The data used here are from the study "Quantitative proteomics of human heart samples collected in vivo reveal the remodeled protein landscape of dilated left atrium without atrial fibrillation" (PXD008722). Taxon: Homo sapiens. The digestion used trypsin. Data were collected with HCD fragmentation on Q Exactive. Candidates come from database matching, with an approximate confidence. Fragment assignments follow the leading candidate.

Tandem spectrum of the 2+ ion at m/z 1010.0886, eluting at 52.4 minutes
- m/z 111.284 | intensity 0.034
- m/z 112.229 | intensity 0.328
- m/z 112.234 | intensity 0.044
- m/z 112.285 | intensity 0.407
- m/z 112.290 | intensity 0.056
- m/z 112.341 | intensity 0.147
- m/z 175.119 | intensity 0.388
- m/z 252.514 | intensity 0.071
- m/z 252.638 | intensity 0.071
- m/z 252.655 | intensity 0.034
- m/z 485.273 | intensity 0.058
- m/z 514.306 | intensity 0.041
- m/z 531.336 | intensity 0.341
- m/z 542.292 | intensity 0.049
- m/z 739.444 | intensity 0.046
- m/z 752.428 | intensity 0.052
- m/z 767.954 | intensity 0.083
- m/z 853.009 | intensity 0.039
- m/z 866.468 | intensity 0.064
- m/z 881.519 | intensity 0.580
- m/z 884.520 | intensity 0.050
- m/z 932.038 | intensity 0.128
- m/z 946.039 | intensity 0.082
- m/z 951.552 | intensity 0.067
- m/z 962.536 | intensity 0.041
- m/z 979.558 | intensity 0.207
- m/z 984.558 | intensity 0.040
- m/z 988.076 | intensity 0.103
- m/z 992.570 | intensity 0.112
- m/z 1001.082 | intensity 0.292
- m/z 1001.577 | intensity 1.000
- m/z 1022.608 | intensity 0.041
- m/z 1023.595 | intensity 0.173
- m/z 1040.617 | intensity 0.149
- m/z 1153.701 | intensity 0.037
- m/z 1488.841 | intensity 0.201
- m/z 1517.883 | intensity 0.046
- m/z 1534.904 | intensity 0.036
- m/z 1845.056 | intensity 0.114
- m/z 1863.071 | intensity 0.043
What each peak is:
- y1+, 175.119
- y4+, 531.336
- y9+, 1040.617
- y10+, 1153.701
- y13++, 739.444
- y14+, 1534.904
- y14++, 767.954
- y16++, 853.009
- y17++, 881.519
- y18++, 946.039
- b5+, 485.273
- b6+, 542.292
- b8+, 752.428
- b9+, 866.468
- b10+, 979.558
- b15+, 1488.841
- b18+, 1845.056
- y4-NH3+, 514.306
- y9-H2O+, 1022.608
- y9-NH3+, 1023.595
- y14-NH3+, 1517.883
- b10-NH3+, 962.536
- p-H2O++, 1001.082
- p-NH3++, 1001.577
Top hit: KEGGLGPLNIPLLADVTRR
Posterior probability: 99%
PTMs: none | Formula: C89H155N27O26 | Calculated monoisotopic mass: 2018.1637 Da | Mass error: -0.5 ppm | Cleavages seen: 10 of 18 | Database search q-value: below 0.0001 | Species: Homo sapiens | Neutral mass: 2018.163 Da